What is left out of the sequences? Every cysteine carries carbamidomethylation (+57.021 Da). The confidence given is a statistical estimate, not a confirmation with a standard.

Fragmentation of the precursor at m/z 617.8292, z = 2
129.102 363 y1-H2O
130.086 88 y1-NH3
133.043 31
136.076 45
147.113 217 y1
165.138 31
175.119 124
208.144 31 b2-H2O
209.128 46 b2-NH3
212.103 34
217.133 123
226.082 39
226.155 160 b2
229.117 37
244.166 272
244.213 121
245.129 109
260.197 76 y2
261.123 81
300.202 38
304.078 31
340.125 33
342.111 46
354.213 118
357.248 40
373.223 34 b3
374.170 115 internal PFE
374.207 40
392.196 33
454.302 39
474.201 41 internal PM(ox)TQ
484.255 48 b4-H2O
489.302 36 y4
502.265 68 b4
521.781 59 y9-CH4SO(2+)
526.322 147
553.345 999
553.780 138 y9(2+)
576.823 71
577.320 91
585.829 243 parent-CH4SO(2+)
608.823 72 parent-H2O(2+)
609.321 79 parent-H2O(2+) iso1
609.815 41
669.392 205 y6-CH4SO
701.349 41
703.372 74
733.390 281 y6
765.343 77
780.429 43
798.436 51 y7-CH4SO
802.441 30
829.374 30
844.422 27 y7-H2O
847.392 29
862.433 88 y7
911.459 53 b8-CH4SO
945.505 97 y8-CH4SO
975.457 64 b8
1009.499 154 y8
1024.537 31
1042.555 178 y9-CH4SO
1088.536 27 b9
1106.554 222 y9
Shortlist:
* KPFEPM(ox)TQLK - 99%
Modifications: oxidation on M6
Calculated mass: 1233.6427 Da
Intensity explained: 51%
Cleavages seen: 7 of 9
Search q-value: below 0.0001
Protein: Protein TRANSPARENT TESTA GLABRA (EHI_105120, C4M117)
Organism: Entamoeba histolytica
Order not shown by the fragments: P5-M6, T7-Q8

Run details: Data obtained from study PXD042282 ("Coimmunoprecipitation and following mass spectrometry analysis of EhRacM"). Biological source: Entamoeba histolytica HM-1:IMSS. Recorded for this sample: strain: HM-1:IMSS; material: trophozoites; genotype: empty vector (pEhEx-HA mock); treatment: DSP crosslinking; medium: BIS medium; extract: anti-HA co-immunoprecipitation eluate. Protease for the digest: trypsin. For these measurements the instrument was Orbitrap Fusion Lumos.